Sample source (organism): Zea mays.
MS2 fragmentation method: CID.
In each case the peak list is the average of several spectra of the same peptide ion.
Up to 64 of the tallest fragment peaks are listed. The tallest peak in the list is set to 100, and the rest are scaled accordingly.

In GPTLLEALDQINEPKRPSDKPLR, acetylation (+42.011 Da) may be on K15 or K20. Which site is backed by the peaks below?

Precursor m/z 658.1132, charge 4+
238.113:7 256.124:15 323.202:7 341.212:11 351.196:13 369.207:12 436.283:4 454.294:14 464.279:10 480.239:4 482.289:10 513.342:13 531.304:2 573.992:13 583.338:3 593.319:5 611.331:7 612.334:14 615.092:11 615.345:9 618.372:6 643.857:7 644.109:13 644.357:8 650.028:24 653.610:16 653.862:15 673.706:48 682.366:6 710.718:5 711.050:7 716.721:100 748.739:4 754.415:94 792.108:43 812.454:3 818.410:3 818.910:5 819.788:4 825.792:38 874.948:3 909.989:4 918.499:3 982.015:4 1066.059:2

GPTLLEALDQINEPK[Acetyl]RPSDKPLR, modified at K15. For y4 at 513.342 and y7 at 812.454, K15 gives a match and placement on K20 gives none.

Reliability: 98%
Peak labels:
  238.113 b3-H2O
  256.124 b3
  351.196 b4-H2O
  369.207 b4
  464.279 b5-H2O
  482.289 b5
  513.342 y4
  531.304 y13 3+
  573.992 y14 3+
  583.338 a6
  593.319 b6-H2O
  611.331 b6
  612.334 y15 3+
  618.372 y10 2+
  643.857 y22 4+
  644.109 y22 4+ isotope
  644.357 y22 4+ 2nd isotope
  650.028 y16 3+
  653.610 precursor-H2O 4+
  653.862 precursor-NH3 4+
  673.706 y17 3+
  682.366 b7
  716.721 y18 3+
  754.415 y19 3+
  792.108 y20 3+
  812.454 y7
  825.792 y21 3+
  1066.059 y18-NH3 2+